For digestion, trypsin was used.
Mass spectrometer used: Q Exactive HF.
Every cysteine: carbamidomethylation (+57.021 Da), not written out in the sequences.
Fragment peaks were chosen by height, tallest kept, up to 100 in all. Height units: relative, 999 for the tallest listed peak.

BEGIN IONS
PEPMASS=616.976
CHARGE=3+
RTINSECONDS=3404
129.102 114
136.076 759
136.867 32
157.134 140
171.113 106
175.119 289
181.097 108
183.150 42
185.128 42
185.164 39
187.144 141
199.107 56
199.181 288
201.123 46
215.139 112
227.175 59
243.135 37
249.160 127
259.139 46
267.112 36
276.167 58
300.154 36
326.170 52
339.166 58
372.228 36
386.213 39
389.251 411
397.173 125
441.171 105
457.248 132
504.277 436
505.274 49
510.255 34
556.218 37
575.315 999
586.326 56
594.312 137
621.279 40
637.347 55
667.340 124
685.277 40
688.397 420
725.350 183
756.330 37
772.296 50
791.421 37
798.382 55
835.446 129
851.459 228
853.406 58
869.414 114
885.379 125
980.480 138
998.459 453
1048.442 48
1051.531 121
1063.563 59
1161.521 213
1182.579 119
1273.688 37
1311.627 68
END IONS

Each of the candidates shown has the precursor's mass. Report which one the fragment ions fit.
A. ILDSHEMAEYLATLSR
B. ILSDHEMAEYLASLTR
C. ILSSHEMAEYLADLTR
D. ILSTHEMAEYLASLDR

ILSSHEMAEYLADLTR, option C. For the b and y ions, the match counts are 2 for A, 4 for B, 16 for C and 2 for D.

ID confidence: almost certain, 99%
Fragment matches:
136.076,imm Y
157.134,internal LA-CO
175.119,y1
185.128,internal LA
187.144,internal LT-CO
199.181,a2
201.123,internal LS
215.139,internal LT
227.175,b2
259.139,y2-NH3
276.167,y2
300.154,internal LAD
372.228,y3-NH3
389.251,y3
441.171,internal SSHE
504.277,y4
575.315,y5
667.340,b6
688.397,y6
798.382,b7
851.459,y7
869.414,b8
998.459,b9
1051.531,y9
1161.521,b10
1182.579,y10
1311.627,y11